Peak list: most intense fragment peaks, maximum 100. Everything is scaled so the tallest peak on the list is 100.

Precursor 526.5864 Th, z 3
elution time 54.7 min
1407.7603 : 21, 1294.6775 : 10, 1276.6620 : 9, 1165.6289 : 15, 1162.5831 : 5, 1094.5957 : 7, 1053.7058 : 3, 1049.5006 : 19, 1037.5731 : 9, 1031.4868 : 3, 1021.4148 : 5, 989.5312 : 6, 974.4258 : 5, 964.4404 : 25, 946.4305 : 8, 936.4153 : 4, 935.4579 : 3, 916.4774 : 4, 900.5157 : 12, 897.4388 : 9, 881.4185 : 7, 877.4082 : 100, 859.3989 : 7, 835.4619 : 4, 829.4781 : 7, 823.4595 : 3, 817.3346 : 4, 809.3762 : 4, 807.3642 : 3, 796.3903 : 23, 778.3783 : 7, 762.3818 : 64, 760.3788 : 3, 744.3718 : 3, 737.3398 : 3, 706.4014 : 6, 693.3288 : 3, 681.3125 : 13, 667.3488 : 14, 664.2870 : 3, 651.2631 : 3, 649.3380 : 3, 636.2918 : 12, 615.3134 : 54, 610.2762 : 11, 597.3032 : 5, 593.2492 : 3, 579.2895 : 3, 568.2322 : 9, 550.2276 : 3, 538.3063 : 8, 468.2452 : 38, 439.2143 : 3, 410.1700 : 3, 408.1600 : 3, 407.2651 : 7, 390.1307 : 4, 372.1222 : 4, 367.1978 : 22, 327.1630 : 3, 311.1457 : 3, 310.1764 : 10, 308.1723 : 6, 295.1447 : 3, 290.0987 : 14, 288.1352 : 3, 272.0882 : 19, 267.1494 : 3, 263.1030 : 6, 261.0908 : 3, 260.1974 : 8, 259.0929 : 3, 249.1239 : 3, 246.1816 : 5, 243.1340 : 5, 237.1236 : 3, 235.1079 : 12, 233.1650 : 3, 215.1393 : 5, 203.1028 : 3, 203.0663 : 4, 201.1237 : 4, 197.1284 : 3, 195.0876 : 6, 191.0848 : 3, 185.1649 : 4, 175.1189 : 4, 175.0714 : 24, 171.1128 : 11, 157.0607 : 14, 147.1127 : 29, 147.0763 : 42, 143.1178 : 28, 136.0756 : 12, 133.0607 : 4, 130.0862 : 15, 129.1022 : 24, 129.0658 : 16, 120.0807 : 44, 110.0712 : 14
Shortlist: {"IGHMGNATEEMFIK": "confident"}
Modifications: none | Elemental formula: C68H108N18O21S2 | Precursor error: -0.3 ppm | Share of listed intensity explained: 27% | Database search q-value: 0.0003
Fragment annotation: y1 at 147.1127 | y2 at 260.1974 | y3 at 407.2651 | y4 at 538.3063 | y5 at 667.3488 | y6 at 796.3903 | y7 at 897.4388 | b2 at 171.1128 | b3 at 308.1723 | b4 at 439.2143 | b6 at 610.2762 | b7 at 681.3125 | y1-H2O at 129.1022 | y1-NH3 at 130.0862 | y5-H2O at 649.3380 | y6-H2O at 778.3783 | b6-NH3 at 593.2492 | b7-NH3 at 664.2870 | b12-NH3^2 at 651.2631 | a2 at 143.1178 | internal EEM-H2O at 372.1222 | internal EEM at 390.1307 | internal EMF at 408.1600 | immonium H at 110.0712 | immonium F at 120.0807
Probably co-isolated: AVLEAGHANIENIVK, charge 3, m/z 526.63; its peaks: y2 at 246.1816 | y7 at 829.4781 | y8 at 900.5157 | y9 at 1037.5731 | y10 at 1094.5957 | y11 at 1165.6289 | y12 at 1294.6775 | y13 at 1407.7603

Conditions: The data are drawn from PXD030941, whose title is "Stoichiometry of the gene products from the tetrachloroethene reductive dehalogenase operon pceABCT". Enzyme: trypsin. MS used: Orbitrap Exploris 480.